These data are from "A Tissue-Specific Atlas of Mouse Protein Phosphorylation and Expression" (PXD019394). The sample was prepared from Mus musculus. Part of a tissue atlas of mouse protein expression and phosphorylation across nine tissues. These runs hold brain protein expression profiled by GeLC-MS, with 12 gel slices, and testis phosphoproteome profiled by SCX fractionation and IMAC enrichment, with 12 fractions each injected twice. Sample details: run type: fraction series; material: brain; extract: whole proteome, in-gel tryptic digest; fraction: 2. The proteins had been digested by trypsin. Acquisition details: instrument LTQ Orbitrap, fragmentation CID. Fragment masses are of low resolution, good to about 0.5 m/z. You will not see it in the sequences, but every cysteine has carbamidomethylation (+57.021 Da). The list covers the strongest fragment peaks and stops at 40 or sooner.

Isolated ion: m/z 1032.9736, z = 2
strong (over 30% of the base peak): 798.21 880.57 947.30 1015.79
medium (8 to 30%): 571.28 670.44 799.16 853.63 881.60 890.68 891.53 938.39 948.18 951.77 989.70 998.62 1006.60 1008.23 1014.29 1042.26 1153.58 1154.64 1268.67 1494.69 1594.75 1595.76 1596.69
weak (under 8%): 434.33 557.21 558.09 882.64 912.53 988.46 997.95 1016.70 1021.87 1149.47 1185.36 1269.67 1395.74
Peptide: GDIGQPNDDDSAPLVHCVR, probability 0.99
PTMs: only the fixed ones
Elemental formula: C84H133N27O32S
Monoisotopic mass: 2063.9331 Da
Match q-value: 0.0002
From protein: Huntingtin (Htt, P42859)
Residues: 648-666
Species: Mus musculus
Precursor neutral mass: 2063.933 Da
Labelled peaks:
  947.30 y17^2+
  798.21 y14^2+
  880.57 y7
  1594.75 y14
  881.60 y7 isotope
  1268.67 y11
  1595.76 y14 isotope
  571.28 y4
  890.68 y16^2+
  1153.58 y10
  1154.64 y10 isotope
  1494.69 b15
  670.44 y5
  912.53 b9
  434.33 y3
  1269.67 y11 isotope
  1185.36 b12
  1395.74 b14